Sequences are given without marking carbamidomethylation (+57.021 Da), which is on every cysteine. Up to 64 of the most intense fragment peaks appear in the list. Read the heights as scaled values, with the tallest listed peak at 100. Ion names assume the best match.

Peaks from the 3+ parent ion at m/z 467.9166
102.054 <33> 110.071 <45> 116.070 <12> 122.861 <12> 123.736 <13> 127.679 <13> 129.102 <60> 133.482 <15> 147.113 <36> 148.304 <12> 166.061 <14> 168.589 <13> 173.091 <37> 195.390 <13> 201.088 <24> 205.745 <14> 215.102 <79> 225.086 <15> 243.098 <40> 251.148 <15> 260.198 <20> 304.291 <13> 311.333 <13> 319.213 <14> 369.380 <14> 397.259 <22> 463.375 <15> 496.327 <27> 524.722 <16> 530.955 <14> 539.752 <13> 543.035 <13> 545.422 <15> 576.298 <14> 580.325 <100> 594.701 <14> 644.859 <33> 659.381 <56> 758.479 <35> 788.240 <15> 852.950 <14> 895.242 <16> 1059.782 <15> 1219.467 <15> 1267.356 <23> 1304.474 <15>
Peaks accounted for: imm(E) (102.05), imm(H) (110.07), y1-H2O (129.10), y1 (147.11), a2 (215.10), b2-H2O (225.09), b2 (243.10), y2 (260.20), y3 (397.26), y4 (496.33), y10++ (580.33), y11++ (644.86), y5 (659.38)
Top candidate: (ac)-AETGDKVYVHLK 99%
Elemental formula: C63H100N16O20
Calculated monoisotopic mass: 1400.7300 Da
Organism: Homo sapiens

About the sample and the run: The sample was prepared from Homo sapiens. Proteolysis was carried out with trypsin. These are HCD spectra.